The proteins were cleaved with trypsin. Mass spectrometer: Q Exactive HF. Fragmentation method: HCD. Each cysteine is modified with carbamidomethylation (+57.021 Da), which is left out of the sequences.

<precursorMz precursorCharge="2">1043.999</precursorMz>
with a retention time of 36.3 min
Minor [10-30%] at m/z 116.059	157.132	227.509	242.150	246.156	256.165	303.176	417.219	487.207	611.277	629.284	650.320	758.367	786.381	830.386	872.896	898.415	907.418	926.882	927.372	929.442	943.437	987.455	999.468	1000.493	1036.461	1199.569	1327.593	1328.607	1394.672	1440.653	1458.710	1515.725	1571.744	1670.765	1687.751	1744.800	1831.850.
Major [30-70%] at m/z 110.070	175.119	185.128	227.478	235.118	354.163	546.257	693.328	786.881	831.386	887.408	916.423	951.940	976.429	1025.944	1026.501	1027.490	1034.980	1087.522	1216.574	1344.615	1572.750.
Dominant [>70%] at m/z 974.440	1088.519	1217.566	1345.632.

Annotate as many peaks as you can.
y1 +R at 175.119; y2 +Q at 303.176; y3 +N at 417.219; y4 +E at 546.257; y5 +F at 693.328; y6 +H at 830.386; y7 +G at 887.408; y8 +S at 974.440; y9 +L at 1087.522; y10 +E at 1216.574; y11 +Q[Deamidated] at 1345.632; y12 +L at 1458.710; y13 +G at 1515.725; y13²⁺ at 758.367; y14 +G at 1572.750; y14²⁺ at 786.881; y15 +D at 1687.751; y16 +G at 1744.800; y16²⁺ at 872.896; y17 +S at 1831.850; y17²⁺ at 916.423; y18²⁺ +A at 951.940; y19²⁺ +A at 987.455; b2 +LA at 185.128; b3 +A at 256.165; b8 at 629.284; b15 at 1394.672; b17 +FE at 1670.765; y11-H2O at 1327.593; y11-NH3 at 1328.607; y17-H2O²⁺ at 907.418; y18-NH3²⁺ at 943.437; b8-H2O at 611.277; a2 at 157.132; precursor-H2O²⁺ at 1034.980; imm H at 110.070

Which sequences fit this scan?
{"LAASGDGGLQ[Deamidated]ELSGHFENQR": 0.85}

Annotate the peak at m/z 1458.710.
The identity of the m/z 1458.710 peak is y12: the last 12 residues (LQELSGHFENQR), charge 1+.

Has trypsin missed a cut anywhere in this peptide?
No site was missed.

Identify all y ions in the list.
y1, y2, y3, y4, y5, y6, y7, y8, y9, y10, y11, y12, y13, y14, y15, y16, y17, y18 and y19.